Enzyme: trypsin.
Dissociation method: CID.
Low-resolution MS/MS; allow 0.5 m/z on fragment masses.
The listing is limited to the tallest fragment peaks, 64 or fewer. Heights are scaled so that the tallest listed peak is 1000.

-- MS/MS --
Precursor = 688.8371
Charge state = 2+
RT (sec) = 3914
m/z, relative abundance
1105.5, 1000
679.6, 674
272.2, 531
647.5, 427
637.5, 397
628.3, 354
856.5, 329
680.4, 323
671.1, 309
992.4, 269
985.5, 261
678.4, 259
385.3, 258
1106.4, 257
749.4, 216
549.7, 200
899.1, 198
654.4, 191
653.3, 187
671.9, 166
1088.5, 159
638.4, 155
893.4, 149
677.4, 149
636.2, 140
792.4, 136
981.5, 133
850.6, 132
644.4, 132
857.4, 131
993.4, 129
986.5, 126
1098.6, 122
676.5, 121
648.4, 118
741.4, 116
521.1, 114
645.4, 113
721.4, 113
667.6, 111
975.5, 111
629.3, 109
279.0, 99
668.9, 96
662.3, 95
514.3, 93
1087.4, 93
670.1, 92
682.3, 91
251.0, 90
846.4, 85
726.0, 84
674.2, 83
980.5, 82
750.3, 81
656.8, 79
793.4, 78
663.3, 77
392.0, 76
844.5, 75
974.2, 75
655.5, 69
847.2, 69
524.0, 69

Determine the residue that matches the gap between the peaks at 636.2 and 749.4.
The residue mass of leucine or isoleucine (L/I) is 113.1, which matches the gap of 113.2.

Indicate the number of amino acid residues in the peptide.
Residue count: 11.

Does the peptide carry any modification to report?
No reportable modification.

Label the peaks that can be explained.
{"y2 +PR": 272.2, "y3 +I": 385.3, "y4 +E": 514.3, "y5 +N": 628.3, "y6 +I": 741.4, "y7 +D": 856.5, "y8 +E": 985.5, "y9 +L": 1098.6, "b2 +DY": 279.0, "b4 +LE": 521.1, "b5 +D": 636.2, "b6 +I": 749.4, "b8 +NE": 992.4, "b9 +I": 1105.5, "b7-NH3": 846.4, "b8-NH3": 975.5, "b9-H2O": 1087.4, "b9-NH3": 1088.5, "a2": 251.0, "parent-H2O++": 679.6, "y5 iso1": 629.3, "b6 iso1": 750.3, "y7 iso1": 857.4, "y8 iso1": 986.5, "b8 iso1": 993.4, "b9 iso1": 1106.4}

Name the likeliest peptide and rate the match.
{"DYLEDINEIPR": "99%"}

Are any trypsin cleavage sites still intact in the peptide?
None were missed.

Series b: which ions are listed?
b2, b4, b5, b6, b8 and b9.

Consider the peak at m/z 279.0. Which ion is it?
You are looking at b2 at m/z 279.0, which corresponds to the first 2 residues (DY), charge 1+.